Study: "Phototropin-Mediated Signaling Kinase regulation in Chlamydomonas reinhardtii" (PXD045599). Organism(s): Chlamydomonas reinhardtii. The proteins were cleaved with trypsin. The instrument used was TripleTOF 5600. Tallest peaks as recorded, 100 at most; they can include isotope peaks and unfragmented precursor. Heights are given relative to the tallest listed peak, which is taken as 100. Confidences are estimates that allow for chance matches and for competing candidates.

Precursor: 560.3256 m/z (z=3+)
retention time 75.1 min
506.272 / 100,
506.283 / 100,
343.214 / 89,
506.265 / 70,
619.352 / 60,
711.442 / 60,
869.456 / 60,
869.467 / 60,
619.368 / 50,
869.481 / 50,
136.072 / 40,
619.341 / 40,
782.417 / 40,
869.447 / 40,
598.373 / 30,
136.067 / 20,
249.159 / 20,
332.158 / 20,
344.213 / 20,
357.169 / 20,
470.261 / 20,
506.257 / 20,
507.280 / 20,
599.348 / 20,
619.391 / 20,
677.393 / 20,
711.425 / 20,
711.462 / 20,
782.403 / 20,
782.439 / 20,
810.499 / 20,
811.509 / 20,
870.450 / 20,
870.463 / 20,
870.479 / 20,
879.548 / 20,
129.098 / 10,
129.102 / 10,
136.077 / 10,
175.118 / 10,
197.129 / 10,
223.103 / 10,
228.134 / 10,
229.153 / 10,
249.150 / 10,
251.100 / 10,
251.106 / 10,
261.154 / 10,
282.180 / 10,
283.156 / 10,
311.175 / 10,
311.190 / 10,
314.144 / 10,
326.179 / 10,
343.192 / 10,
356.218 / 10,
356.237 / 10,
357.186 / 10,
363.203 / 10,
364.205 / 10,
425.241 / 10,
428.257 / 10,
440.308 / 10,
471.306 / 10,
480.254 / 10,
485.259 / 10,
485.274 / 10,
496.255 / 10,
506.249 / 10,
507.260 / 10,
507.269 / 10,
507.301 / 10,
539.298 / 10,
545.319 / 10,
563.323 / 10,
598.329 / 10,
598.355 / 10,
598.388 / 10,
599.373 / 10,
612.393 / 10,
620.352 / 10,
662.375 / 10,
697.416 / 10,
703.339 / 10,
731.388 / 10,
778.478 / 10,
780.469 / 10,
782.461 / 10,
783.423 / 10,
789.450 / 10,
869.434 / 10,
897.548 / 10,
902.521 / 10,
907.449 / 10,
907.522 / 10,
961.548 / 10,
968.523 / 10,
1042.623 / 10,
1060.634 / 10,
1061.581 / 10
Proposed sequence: IKEGAVLVSYLYPAR
Confidence: almost certain
Mods: none
Theoretical neutral mass: 1677.9454 Da
Mass error: +5.7 ppm
Cleavages seen: 9 of 14
Species: Chlamydomonas reinhardtii
Precursor neutral mass: 1677.955 Da
Fragment assignments: 136.077 immonium Y, 175.118 y1, 228.134 internal GAV, 326.179 y3-NH3, 332.158 internal YPA, 343.214 y3, 344.213 y3+i, 356.218 b7^2, 428.257 b4, 506.272 y4, 598.355 b6, 619.352 y5, 620.352 y5+i, 711.442 b7, 782.417 y6, 783.423 y6+i, 810.499 b8, 811.509 b8+i, 869.447 y7, 897.548 b9, 968.523 y8